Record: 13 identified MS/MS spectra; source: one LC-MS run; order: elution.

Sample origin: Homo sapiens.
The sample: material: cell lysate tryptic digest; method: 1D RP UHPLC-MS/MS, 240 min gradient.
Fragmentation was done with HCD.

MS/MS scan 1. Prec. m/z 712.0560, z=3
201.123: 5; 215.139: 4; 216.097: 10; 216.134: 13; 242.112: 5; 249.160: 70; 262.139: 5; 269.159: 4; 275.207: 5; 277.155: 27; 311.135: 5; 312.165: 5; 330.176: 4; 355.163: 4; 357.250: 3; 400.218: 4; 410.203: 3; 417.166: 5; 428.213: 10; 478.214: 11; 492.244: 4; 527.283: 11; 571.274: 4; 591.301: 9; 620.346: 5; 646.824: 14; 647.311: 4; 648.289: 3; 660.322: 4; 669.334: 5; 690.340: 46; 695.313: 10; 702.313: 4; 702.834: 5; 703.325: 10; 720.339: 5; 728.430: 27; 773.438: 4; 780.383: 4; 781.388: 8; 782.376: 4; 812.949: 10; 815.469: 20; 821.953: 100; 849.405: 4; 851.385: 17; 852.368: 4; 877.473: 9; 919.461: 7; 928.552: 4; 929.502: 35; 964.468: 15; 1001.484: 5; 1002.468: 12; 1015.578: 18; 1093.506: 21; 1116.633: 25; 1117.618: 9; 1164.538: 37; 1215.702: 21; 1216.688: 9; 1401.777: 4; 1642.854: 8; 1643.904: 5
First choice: YISQPGSSVVTSLSPGEAVKK, 0.99
Chemical formula: C94H156N24O32
Calculated monoisotopic mass: 2133.1317 Da
Precursor mass error: +6.8 ppm
Intensity explained: 56%
Cleavages seen: 11 of 20
Species: Homo sapiens
Precursor neutral mass: 2133.146 Da
Fragment ions: int(IS) 201.123 | int(SQ) 216.097 | int(PGS) 242.112 | a2+ 249.160 | y2+ 275.207 | b2+ 277.155 | int(PGEA) 355.163 | y3-NH3+ 357.250 | int(PGSSV) 428.213 | b4+ 492.244 | int(PGSSVV) 527.283 | y7+ 728.430 | y16++ 773.438 | y17-H2O++ 812.949 | y8+ 815.469 | y17++ 821.953 | y18-NH3++ 877.473 | b9+ 919.461 | y9+ 928.552 | y19++ 929.502 | b10-NH3+ 1001.484 | y10+ 1015.578 | y11+ 1116.633 | y12+ 1215.702 | y14+ 1401.777

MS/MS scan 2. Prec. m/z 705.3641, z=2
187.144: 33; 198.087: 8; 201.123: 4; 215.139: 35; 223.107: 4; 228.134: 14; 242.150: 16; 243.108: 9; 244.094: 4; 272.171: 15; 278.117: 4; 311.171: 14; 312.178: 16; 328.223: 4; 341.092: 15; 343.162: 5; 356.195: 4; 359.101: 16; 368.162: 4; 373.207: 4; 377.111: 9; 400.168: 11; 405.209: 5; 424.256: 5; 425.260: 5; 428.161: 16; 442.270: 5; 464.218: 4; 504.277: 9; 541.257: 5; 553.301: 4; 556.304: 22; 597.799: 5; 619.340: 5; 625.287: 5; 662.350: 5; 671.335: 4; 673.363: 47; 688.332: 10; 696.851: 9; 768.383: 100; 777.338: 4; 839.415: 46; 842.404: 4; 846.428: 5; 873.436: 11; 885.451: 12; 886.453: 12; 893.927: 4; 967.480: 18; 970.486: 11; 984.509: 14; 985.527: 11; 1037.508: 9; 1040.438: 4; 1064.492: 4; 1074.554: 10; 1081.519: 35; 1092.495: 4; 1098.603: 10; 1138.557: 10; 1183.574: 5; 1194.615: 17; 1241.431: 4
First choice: TLLNQAPDMLHR via the M+1 peak, 0.90
Chemical formula: C60H101N19O18S
Calculated monoisotopic mass: 1407.7293 Da
Intensity explained: 50%
Cleavages seen: 9 of 11
Species: Homo sapiens
Precursor neutral mass: 1408.714 Da (M+1 peak)
Fragment ions: a2+ 187.144 | b2+ 215.139 | int(LN) 228.134 | int(NQ) 243.108 | y2+ 312.178 | b3+ 328.223 | int(LNQ) 356.195 | b4-H2O+ 424.256 | y3+ 425.260 | b4+ 442.270 | y9++ 541.257 | b5-NH3+ 553.301 | y4+ 556.304 | y10++ 597.799 | y5+ 671.335 | y6+ 768.383 | y7+ 839.415 | y8+ 967.480 | y9-NH3+ 1064.492 | y9+ 1081.519 | y10+ 1194.615

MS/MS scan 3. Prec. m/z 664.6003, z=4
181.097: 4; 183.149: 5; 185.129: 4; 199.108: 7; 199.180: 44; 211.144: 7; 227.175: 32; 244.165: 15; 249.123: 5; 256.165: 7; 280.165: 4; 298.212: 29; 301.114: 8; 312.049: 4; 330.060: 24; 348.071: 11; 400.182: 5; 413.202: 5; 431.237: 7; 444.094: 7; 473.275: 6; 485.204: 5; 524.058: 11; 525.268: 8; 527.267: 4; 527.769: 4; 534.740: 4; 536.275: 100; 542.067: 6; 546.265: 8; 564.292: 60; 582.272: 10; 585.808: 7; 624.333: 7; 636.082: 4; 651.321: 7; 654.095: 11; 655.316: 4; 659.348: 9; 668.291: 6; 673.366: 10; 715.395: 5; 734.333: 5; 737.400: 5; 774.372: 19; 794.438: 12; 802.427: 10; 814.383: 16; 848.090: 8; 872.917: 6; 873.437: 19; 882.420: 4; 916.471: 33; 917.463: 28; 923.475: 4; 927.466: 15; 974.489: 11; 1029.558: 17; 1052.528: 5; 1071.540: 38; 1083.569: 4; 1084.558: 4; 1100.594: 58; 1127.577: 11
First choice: [Acetyl]-RDENPDFREKIIAINSELTQPK, 0.90
Chemical formula: C115H187N33O39
Calculated monoisotopic mass: 2654.3664 Da
Precursor mass error: +2.1 ppm
Intensity explained: 19%
Cleavages seen: 7 of 21
Species: Homo sapiens
Precursor neutral mass: 2654.372 Da
Fragment ions: y2+ 244.165 | y4+ 473.275 | y6+ 715.395 | y7+ 802.427 | y8+ 916.471 | b15++ 927.466 | y9+ 1029.558 | y10-NH3+ 1083.569 | y10+ 1100.594

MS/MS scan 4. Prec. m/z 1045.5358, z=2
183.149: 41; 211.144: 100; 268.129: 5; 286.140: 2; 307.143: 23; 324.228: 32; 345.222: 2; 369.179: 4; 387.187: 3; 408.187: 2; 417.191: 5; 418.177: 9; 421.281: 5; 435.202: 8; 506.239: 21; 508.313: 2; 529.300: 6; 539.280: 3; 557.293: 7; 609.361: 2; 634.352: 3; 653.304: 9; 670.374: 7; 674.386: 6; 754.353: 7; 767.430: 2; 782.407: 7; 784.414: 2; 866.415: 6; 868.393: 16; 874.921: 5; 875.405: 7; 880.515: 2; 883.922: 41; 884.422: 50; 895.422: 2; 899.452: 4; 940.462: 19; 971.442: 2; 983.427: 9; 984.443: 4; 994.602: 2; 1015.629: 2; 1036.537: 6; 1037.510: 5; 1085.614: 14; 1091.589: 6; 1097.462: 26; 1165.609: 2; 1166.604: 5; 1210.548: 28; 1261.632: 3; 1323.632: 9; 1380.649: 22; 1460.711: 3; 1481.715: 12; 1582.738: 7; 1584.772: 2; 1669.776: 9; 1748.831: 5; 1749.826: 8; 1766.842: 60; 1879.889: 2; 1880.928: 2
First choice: PLLPSTTGLLNDNTFAQC[Carbamidomethyl]K, 0.99
Chemical formula: C91H148N24O30S
Calculated monoisotopic mass: 2089.0514 Da
Precursor mass error: +2.7 ppm
Intensity explained: 85%
Cleavages seen: 16 of 18
Species: Homo sapiens
Precursor neutral mass: 2089.057 Da
Fragment ions: a2+ 183.149 | b2+ 211.144 | int(PST-H2O) 268.129 | int(PST) 286.140 | y2+ 307.143 | b3+ 324.228 | int(PSTT) 387.187 | y3-H2O+ 417.191 | y3-NH3+ 418.177 | b4+ 421.281 | y3+ 435.202 | y4+ 506.239 | b5+ 508.313 | int(PSTTGL) 557.293 | b6+ 609.361 | y5+ 653.304 | y6+ 754.353 | b8+ 767.430 | y7+ 868.393 | y16-H2O++ 874.921 | y16-NH3++ 875.405 | b9+ 880.515 | y16++ 883.922 | y16++ isotope 884.422 | y17++ 940.462 | y8+ 983.427 | p-H2O++ 1036.537 | y9+ 1097.462 | y10+ 1210.548 | y11+ 1323.632 | y12+ 1380.649 | y13+ 1481.715 | y14+ 1582.738 | y15+ 1669.776 | y16-H2O+ 1748.831 | y16-NH3+ 1749.826 | y16+ 1766.842

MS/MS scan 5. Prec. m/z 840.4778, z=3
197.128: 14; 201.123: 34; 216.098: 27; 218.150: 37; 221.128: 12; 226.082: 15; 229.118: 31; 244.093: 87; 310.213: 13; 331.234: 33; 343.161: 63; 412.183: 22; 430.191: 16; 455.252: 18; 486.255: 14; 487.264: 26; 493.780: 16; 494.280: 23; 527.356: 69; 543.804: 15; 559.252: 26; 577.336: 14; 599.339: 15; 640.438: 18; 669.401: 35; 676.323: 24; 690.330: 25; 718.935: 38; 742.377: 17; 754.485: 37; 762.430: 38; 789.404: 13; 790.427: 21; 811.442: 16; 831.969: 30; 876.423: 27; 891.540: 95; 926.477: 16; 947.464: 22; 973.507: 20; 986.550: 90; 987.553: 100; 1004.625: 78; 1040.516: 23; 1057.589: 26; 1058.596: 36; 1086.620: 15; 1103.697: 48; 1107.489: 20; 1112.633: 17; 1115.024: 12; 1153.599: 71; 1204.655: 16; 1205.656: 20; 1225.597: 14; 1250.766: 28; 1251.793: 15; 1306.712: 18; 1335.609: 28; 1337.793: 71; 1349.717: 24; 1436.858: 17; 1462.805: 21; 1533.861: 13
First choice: N[Deamidated]LAKQQRNEVSFVIHNLPVLAK, 0.90
Chemical formula: C113H187N33O32
Calculated monoisotopic mass: 2518.4020 Da
Precursor mass error: +3.8 ppm
Intensity explained: 41%
Cleavages seen: 12 of 21
Species: Homo sapiens
Precursor neutral mass: 2518.412 Da
Fragment ions: a2+ 201.123 | y2+ 218.150 | b2+ 229.118 | int(LPV) 310.213 | y3+ 331.234 | int(NEV) 343.161 | int(NEVS) 430.191 | y5+ 527.356 | y6+ 640.438 | y12++ 669.401 | y13++ 718.935 | y7+ 754.485 | y15-NH3++ 831.969 | y8+ 891.540 | y9+ 1004.625 | y10+ 1103.697 | y11+ 1250.766 | y12+ 1337.793 | y13+ 1436.858

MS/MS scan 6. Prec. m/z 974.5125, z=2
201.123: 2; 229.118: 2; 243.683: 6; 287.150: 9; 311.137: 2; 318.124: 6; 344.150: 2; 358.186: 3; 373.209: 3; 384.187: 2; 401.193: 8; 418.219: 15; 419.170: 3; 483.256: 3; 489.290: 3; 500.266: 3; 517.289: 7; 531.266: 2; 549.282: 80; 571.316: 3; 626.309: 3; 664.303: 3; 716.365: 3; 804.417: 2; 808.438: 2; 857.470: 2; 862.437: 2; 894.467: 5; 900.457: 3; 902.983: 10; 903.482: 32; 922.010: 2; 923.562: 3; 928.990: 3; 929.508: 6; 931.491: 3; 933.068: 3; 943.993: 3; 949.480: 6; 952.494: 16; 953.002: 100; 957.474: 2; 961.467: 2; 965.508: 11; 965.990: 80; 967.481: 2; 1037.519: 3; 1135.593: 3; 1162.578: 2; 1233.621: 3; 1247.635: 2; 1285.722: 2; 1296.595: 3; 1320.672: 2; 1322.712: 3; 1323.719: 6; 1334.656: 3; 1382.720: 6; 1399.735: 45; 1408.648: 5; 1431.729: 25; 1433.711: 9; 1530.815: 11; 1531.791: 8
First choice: [Carbamyl]-AFRVPTANVSVVDLTC[Carbamidomethyl]R, 0.99
Chemical formula: C83H138N26O26S
Calculated monoisotopic mass: 1946.9996 Da
Precursor mass error: +5.5 ppm
Intensity explained: 55%
Cleavages seen: 10 of 16
Species: Homo sapiens
Precursor neutral mass: 1947.010 Da
Fragment ions: int(DL-CO) 201.123 | int(DL) 229.118 | y2-NH3+ 318.124 | int(PTAN) 384.187 | b3-NH3+ 401.193 | b3+ 418.219 | y3-NH3+ 419.170 | int(PTANV) 483.256 | a4+ 489.290 | b9++ 500.266 | b4+ 517.289 | y4-H2O+ 531.266 | y4+ 549.282 | y5+ 664.303 | y13++ 716.365 | y7+ 862.437 | b8+ 900.457 | y8+ 949.480 | p-H2O++ 965.508 | p-NH3++ 965.990 | y10+ 1162.578 | y11+ 1233.621 | y12+ 1334.656 | b13-NH3+ 1382.720 | b13+ 1399.735 | y13+ 1431.729 | y14+ 1530.815

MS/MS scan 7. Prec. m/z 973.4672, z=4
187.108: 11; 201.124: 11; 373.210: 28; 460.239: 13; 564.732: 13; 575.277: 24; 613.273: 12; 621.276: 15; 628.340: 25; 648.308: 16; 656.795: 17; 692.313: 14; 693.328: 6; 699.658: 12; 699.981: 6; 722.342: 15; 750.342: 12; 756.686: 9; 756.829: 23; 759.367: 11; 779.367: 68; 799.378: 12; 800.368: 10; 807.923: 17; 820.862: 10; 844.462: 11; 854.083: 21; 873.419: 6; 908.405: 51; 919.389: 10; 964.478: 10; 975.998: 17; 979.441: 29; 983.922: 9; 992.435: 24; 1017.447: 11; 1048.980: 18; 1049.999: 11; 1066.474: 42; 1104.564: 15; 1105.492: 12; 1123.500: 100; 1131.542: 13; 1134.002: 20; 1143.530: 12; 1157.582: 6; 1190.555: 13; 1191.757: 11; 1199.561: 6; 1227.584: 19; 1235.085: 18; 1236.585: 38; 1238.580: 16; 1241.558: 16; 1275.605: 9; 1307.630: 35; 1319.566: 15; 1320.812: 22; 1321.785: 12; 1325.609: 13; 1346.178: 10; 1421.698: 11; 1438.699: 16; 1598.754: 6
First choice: SVPGYDASGHVEDLAAEQNTQITSIAIGSAEGFNQADK, 0.90
Chemical formula: C165H256N46O63
Calculated monoisotopic mass: 3889.8242 Da
Precursor mass error: +4.0 ppm
Intensity explained: 41%
Cleavages seen: 11 of 37
Species: Homo sapiens
Precursor neutral mass: 3889.840 Da
Fragment ions: b2+ 187.108 | int(TSIA) 373.210 | y5+ 575.277 | y6+ 722.342 | y7+ 779.367 | y8+ 908.405 | y19++ 975.998 | y9+ 979.441 | y10+ 1066.474 | y11-H2O+ 1105.492 | y11+ 1123.500 | y12+ 1236.585 | y13+ 1307.630

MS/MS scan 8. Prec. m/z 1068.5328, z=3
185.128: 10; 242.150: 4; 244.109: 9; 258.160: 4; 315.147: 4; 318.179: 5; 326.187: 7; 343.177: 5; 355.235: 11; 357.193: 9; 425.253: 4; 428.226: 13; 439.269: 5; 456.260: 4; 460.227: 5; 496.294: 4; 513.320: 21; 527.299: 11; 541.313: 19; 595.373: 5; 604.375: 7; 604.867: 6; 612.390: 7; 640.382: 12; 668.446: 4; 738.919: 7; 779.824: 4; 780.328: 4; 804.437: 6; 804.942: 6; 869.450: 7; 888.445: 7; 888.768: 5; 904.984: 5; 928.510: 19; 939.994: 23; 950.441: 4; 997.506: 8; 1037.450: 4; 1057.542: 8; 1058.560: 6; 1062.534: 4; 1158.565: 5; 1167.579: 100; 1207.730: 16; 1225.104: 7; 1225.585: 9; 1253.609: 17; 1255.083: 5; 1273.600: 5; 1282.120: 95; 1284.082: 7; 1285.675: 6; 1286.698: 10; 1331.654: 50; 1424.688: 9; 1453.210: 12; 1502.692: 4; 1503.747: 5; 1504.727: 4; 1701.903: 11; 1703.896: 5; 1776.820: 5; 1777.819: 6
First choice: ALLGWVGGDPNEDAAEMGPDSQPARPGLLLR via the M+1 peak, 0.90
Chemical formula: C139H220N40O45S
Calculated monoisotopic mass: 3201.5877 Da
Intensity explained: 69%
Cleavages seen: 14 of 30
Species: Homo sapiens
Precursor neutral mass: 3202.577 Da (M+1 peak)
Fragment ions: b2+ 185.128 | int(GW) 244.109 | int(GWV) 343.177 | b4+ 355.235 | int(LGW) 357.193 | int(LGWV) 456.260 | a5+ 513.320 | b5+ 541.313 | y11++ 604.375 | a6+ 612.390 | b6+ 640.382 | y6+ 668.446 | y14++ 738.919 | y15++ 804.437 | y15++ isotope 804.942 | b9+ 869.450 | y18++ 939.994 | y19++ 997.506 | p-NH3+++ 1062.534 | y22-H2O++ 1158.565 | y22++ 1167.579 | y11+ 1207.730 | y23++ 1225.104 | y24++ 1253.609 | y25-NH3++ 1273.600 | y25++ 1282.120 | y26++ 1331.654 | y27++ 1424.688 | y28++ 1453.210

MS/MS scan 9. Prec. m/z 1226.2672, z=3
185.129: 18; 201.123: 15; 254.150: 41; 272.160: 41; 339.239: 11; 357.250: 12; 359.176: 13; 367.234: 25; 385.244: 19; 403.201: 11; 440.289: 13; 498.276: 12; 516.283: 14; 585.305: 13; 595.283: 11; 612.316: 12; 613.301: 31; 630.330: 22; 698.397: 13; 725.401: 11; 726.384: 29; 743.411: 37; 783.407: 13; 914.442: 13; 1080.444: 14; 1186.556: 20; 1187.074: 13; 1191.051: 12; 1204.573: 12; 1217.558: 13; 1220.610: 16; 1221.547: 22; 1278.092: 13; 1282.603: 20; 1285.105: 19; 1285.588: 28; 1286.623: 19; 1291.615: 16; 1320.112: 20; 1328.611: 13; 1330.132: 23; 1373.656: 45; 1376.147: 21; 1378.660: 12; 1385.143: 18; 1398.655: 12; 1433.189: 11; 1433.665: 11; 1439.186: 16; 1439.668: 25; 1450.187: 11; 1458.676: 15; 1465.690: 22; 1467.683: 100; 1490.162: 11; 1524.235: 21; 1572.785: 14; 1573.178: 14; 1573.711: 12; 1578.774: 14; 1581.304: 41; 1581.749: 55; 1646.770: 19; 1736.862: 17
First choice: LASLMNLGMSSSLNQQGAHSALSSASTSSHNLQSIF, 0.90
Chemical formula: C153H250N46O55S2
Calculated monoisotopic mass: 3675.7621 Da
Precursor mass error: +4.8 ppm
Intensity explained: 58%
Cleavages seen: 16 of 35
Species: Homo sapiens
Precursor neutral mass: 3675.780 Da
Fragment ions: b2+ 185.129 | int(SL) 201.123 | b3-H2O+ 254.150 | b3+ 272.160 | a4+ 357.250 | int(LMN) 359.176 | b4-H2O+ 367.234 | b4+ 385.244 | int(ASLM) 403.201 | b5-H2O+ 498.276 | b5+ 516.283 | b6-H2O+ 612.316 | b6-NH3+ 613.301 | b6+ 630.330 | b7-H2O+ 725.401 | b7-NH3+ 726.384 | b7+ 743.411 | b8-NH3+ 783.407 | b9-NH3+ 914.442 | y23++ 1186.556 | y25++ 1286.623 | y12+ 1291.615 | y26++ 1330.132 | y27++ 1373.656 | y13+ 1378.660 | y28++ 1439.186 | y29-H2O++ 1458.676 | y14+ 1465.690 | y29++ 1467.683 | y30++ 1524.235 | y15+ 1578.774 | y32++ 1646.770 | y17+ 1736.862

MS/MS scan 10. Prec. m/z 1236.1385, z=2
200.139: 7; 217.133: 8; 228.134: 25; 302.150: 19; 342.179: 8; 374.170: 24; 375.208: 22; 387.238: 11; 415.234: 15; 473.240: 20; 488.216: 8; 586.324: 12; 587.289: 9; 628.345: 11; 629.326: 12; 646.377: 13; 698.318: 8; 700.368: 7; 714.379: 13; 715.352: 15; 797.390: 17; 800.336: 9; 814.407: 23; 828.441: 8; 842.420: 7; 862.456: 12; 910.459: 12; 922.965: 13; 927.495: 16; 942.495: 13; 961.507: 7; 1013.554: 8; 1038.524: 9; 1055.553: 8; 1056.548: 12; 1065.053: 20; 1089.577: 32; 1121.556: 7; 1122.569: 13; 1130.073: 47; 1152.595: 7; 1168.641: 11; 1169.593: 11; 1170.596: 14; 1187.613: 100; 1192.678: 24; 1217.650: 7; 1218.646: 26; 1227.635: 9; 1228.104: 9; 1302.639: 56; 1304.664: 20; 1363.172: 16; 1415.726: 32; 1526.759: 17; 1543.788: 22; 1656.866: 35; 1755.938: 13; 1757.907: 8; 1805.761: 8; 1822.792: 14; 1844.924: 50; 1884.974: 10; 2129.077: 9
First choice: NLNPFEVLQIDPEVTDEEIKK via the M+1 peak, 0.90
Chemical formula: C110H176N26O38
Calculated monoisotopic mass: 2469.2639 Da
Intensity explained: 55%
Cleavages seen: 11 of 20
Species: Homo sapiens
Precursor neutral mass: 2470.262 Da (M+1 peak)
Fragment ions: a2+ 200.139 | b2+ 228.134 | b3+ 342.179 | int(PFE) 374.170 | int(PFEV) 473.240 | int(NPFE) 488.216 | int(PFEVL) 586.324 | y5+ 646.377 | b6-NH3+ 698.318 | int(PFEVLQ) 714.379 | b7-NH3+ 797.390 | b7+ 814.407 | y7+ 862.456 | b8-NH3+ 910.459 | b8+ 927.495 | b9-NH3+ 1038.524 | b9+ 1055.553 | y18-NH3++ 1056.548 | y18++ 1065.053 | b10+ 1168.641 | y10-H2O+ 1169.593 | y10-NH3+ 1170.596 | y10+ 1187.613 | y11+ 1302.639 | y12+ 1415.726 | y13-NH3+ 1526.759 | y13+ 1543.788 | y14+ 1656.866 | y15+ 1755.938 | y16+ 1884.974 | y18+ 2129.077
Likely co-fragmented peptide: NVPGFLPTNDLSQPTGFLAQPMK, charge 2, m/z 1236.63; its peaks: y3+ 375.208 | b6+ 628.345 | y10+ 1089.577 | y12+ 1304.664 | y17+ 1844.924

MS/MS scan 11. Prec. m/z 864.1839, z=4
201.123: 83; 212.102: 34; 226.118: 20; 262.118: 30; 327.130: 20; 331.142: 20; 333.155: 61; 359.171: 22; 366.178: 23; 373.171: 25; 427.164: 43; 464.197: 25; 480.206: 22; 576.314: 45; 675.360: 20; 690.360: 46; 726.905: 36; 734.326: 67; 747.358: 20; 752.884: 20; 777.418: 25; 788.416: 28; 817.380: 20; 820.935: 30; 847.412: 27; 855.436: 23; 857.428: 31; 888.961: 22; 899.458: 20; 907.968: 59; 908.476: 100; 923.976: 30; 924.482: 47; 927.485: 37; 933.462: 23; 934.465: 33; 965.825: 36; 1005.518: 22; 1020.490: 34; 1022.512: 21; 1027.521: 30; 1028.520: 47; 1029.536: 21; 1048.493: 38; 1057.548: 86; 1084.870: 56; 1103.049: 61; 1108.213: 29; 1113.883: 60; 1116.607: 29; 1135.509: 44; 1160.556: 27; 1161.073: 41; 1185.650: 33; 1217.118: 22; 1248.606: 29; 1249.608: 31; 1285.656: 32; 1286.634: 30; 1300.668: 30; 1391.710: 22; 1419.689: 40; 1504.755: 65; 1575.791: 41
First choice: LSGDWNPLHIDPNFASLAGFDKPILHGLC[Carbamidomethyl]TF via the M+1 peak, 0.85
Chemical formula: C160H234N40O44S
Calculated monoisotopic mass: 3451.7023 Da
Intensity explained: 57%
Cleavages seen: 17 of 30
Species: Homo sapiens
Precursor neutral mass: 3452.706 Da (M+1 peak)
Fragment ions: b2+ 201.123 | int(NP) 212.102 | int(NF) 262.118 | int(DPN) 327.130 | int(GLC[Carbamidomethyl]) 331.142 | int(NFA) 333.155 | int(PNF) 359.171 | int(HID) 366.178 | b4+ 373.171 | y3+ 427.164 | int(PLHID) 576.314 | y6+ 734.326 | y13++ 752.884 | y7+ 847.412 | y23+++ 857.428 | y17++ 923.976 | y17++ isotope 924.482 | y25+++ 927.485 | b9+ 1020.490 | y27+++ 1027.521 | y9+ 1057.548 | y29+++ 1084.870 | y20++ 1103.049 | y30+++ 1113.883 | y21++ 1160.556 | y10+ 1185.650 | y22++ 1217.118 | b11+ 1248.606 | b11+ isotope 1249.608 | y23++ 1285.656 | y11+ 1300.668 | y13+ 1504.755 | y14+ 1575.791

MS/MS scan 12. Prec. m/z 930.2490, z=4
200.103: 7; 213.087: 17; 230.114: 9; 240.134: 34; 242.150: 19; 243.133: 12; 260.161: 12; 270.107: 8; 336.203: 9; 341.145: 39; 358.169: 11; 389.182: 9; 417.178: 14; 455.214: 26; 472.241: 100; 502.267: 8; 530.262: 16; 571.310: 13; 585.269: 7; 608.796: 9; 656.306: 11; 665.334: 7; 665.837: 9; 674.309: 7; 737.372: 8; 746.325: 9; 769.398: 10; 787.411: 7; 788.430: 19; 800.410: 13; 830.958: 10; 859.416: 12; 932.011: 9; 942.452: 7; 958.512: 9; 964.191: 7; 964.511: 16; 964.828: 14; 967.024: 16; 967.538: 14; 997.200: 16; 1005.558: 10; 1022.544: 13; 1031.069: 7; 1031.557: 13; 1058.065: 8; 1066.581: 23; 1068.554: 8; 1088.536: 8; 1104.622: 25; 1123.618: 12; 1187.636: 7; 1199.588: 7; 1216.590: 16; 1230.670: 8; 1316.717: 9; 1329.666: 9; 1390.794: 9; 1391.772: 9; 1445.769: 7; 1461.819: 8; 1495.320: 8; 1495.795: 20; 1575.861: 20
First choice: ASVPDGFLSELTQQLAQATGKPPQYIAVHVVPDQL, 0.90
Chemical formula: C168H265N43O52
Calculated monoisotopic mass: 3716.9414 Da
Precursor mass error: +6.9 ppm
Intensity explained: 58%
Cleavages seen: 9 of 34
Species: Homo sapiens
Precursor neutral mass: 3716.967 Da
Fragment ions: int(AQ) 200.103 | int(PD) 213.087 | int(TQ) 230.114 | b3-H2O+ 240.134 | y2-H2O+ 242.150 | y2-NH3+ 243.133 | y2+ 260.161 | int(PDG) 270.107 | int(VHV) 336.203 | int(PDQ) 341.145 | int(PQY) 389.182 | int(PDGF) 417.178 | y4-NH3+ 455.214 | y4+ 472.241 | int(PQYI) 502.267 | int(PDGFL) 530.262 | y5+ 571.310 | b7-H2O+ 656.306 | b7+ 674.309 | b8-H2O+ 769.398 | b8+ 787.411 | y14++ 788.430 | y18-NH3++ 958.512 | y18++ 967.024 | y19-NH3++ 1022.544 | y19++ 1031.069 | y20-NH3++ 1058.065 | y20++ 1066.581 | b12-H2O+ 1199.588 | y14+ 1575.861

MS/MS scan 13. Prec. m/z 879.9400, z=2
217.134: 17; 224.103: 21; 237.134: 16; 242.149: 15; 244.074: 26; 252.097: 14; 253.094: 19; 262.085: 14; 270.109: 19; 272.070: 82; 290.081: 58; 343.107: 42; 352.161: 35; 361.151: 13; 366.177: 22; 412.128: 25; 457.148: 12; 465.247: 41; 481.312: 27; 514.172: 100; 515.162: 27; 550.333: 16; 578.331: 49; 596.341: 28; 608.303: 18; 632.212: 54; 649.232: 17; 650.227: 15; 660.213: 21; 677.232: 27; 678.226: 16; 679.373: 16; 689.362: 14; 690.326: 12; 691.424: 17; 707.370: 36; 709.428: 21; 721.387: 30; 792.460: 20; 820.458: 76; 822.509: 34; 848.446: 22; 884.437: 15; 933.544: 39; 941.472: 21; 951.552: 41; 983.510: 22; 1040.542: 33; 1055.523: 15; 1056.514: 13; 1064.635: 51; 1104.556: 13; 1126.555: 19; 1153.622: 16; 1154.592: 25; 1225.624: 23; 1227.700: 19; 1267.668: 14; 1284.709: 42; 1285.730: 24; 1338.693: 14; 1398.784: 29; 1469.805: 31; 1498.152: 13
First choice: EC[Carbamidomethyl]ANGYLELLDHVLL, 0.99
Chemical formula: C78H123N19O25S
Calculated monoisotopic mass: 1757.8658 Da
Precursor mass error: -0.2 ppm
Intensity explained: 48%
Cleavages seen: 8 of 14
Species: Homo sapiens
Precursor neutral mass: 1757.865 Da
Fragment ions: int(HV) 237.134 | int(DH) 253.094 | a2+ 262.085 | b2-H2O+ 272.070 | b2+ 290.081 | b3-H2O+ 343.107 | int(DHV) 352.161 | int(LDH) 366.177 | b4-H2O+ 457.148 | int(LDHV) 465.247 | y4+ 481.312 | b5-H2O+ 514.172 | y5-H2O+ 578.331 | y5+ 596.341 | b6-H2O+ 677.232 | b6-NH3+ 678.226 | y6+ 709.428 | y7+ 822.509 | y8-H2O+ 933.544 | y8+ 951.552 | y9+ 1064.635 | y10+ 1227.700 | y13+ 1469.805